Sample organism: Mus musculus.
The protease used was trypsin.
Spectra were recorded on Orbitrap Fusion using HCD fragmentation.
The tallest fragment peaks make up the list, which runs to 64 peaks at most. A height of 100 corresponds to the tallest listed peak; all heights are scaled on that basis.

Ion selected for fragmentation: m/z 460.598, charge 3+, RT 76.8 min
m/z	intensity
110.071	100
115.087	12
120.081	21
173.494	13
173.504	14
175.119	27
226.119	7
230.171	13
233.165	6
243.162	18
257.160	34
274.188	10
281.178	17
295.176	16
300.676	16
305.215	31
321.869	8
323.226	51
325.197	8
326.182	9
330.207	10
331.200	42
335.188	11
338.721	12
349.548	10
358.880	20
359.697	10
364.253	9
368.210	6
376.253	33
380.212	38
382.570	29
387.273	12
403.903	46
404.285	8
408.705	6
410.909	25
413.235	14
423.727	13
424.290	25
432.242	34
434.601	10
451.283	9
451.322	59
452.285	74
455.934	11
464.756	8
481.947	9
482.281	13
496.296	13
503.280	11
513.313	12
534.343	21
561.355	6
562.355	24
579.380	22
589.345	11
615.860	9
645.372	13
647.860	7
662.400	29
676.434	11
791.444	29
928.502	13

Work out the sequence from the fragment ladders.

The precursor ion (m/z 460.598, charge 3+) has a neutral mass of 1378.772 Da.

y series, C-terminal residue first, counted from water plus a proton (19.018):
y1 175.119: +156.101 = R
y2 274.188: +99.069 = V
y3 387.273: +113.085 = L/I
y4 534.343: +147.070 = F
y5 662.400: +128.057 = Q
y6 791.444: +129.044 = E
y7 928.502: +137.058 = H
The whole peptide (MH+) lies 451.28 above the last y ion, matching F with the terminal +304.21

Start at 1.007 (a proton) and follow the b series from the N-terminus:
b1 452.285: +451.278 = F with the terminal +304.21
b2 589.345: +137.060 = H

The peptide [+304.2071]-FHEQFIVR is the match, with a theoretical mass of 1378.768 Da. The masses do not tell L from I, so that choice is not read from the ladders.

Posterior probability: 99%
Interpreted peaks: 175.119 -> y1 +R, 274.188 -> y2 +V, 387.273 -> y3 +I, 534.343 -> y4 +F, 662.400 -> y5 +Q, 791.444 -> y6 +E, 928.502 -> y7 +H, 464.756 -> y7^2, 452.285 -> b1 +[+304.2071]-F, 589.345 -> b2 +H, 295.176 -> b2^2, 359.697 -> b3^2 +E, 423.727 -> b4^2 +Q, 257.160 -> y2-NH3, 645.372 -> y5-NH3, 424.290 -> a1, 561.355 -> a2, 110.071 -> Imm-H, 120.081 -> Imm-F, 305.215 -> cleaved tag